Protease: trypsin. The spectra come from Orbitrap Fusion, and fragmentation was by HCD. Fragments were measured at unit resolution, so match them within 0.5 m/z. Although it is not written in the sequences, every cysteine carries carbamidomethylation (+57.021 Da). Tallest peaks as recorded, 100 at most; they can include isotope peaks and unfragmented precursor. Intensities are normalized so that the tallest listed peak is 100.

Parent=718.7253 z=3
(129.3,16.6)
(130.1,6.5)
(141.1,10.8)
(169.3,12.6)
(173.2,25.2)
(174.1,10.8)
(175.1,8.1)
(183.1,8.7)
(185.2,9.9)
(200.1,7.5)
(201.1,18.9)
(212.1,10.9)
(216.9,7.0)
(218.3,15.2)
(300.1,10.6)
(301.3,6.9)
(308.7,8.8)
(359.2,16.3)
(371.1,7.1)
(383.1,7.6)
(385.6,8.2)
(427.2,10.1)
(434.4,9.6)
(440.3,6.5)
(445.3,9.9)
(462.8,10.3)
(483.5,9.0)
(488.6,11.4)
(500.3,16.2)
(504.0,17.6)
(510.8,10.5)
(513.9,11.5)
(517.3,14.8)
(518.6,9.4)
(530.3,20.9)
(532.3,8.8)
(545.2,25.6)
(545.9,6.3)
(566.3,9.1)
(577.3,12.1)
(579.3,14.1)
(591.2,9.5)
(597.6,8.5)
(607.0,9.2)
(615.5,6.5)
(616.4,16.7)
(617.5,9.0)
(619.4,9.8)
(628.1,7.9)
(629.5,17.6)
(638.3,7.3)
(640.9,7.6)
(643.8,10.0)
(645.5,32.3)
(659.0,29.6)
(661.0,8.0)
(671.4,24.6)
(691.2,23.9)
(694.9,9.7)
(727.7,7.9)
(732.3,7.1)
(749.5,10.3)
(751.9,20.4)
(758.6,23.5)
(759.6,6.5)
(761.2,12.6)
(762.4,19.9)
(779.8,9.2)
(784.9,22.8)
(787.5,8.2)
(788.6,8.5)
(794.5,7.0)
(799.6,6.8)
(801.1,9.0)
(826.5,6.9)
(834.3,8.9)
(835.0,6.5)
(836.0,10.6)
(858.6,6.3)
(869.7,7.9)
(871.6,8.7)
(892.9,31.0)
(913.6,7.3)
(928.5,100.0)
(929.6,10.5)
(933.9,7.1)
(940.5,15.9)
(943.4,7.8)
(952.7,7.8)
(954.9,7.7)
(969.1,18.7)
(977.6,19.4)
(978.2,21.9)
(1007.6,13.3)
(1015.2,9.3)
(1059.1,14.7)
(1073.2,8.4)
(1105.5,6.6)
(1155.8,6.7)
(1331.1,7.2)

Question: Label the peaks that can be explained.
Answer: y4 517.3; y5 645.5; y6 758.6; y7 871.6; y8 928.5; y10 1155.8; y15 2+ 892.9; y16 3+ 619.4; y17 2+ 977.6; b2 201.1; b3 300.1; b17 2+ 933.9; y14-H2O 2+ 826.5; b2-H2O 183.1; a2 173.2; b9 2+ or y4-NH3 500.3; y6 isotope 759.6; y8 isotope 929.6

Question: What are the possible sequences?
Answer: {"SLVANDDRQNIGILQQTLR": "confident"}

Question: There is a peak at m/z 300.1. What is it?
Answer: m/z 300.1: b3, the first 3 residues (SLV), charge 1+.

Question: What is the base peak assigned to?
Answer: The peak at m/z 928.5 comes from y8, that is, the last 8 residues (GILQQTLR), charge 1+.